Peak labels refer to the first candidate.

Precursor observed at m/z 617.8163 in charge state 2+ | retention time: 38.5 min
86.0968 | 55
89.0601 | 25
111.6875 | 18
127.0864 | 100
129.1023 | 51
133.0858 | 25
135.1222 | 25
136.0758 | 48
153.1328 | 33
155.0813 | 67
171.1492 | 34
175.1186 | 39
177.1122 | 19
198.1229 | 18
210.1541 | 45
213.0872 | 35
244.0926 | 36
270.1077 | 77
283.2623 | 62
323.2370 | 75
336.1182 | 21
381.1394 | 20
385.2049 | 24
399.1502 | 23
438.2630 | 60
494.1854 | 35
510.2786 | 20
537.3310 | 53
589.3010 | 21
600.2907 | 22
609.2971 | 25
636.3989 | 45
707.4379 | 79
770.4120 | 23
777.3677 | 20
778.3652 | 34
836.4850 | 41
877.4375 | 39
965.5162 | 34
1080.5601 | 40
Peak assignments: 86.0968 imm L/I, 127.0864 a2, 135.1222 y1-18, 153.1328 y1, 155.0813 b2, 210.1541 y2, 213.0872 int(PD), 270.1077 b3, 323.2370 y3, 381.1394 b4-18, 385.2049 int(AVVD), 399.1502 b4, 438.2630 y4, 537.3310 y5, 589.3010 y11^2, 609.2971 precursor-17^2, 636.3989 y6, 707.4379 y7, 836.4850 y8, 965.5162 y9, 1080.5601 y10
ID: GPDEEAVVDLGK[Label:13C(6)]
Match confidence: confident
Lower-ranked matches: none
PTMs: a heavy SILAC label on K12
Chemical formula: C46[13C]6H85N13O21
Calculated monoisotopic mass: 1233.6184 Da
Error: -0.3 ppm
Backbone bonds with an ion: 11 of 11
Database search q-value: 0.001
Precursor neutral mass: 1233.618 Da
Stretches of unproven order: none

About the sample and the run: The biological source of the sample is Mus musculus. Mice fed 13C6-lysine diet for 6-8 days; tissue fractionated, proteins detergent-extracted, SDS-PAGE, 16 gel slices in-gel trypsin digested; nanoLC C18 120 min gradient, Q Exactive Plus DDA HCD; SILAM turnover and label-free quantification in MaxQuant. The sample: medium: heavy lysine (13C6-lysine) diet. The digesting enzyme was trypsin. Precursor fragmentation: HCD.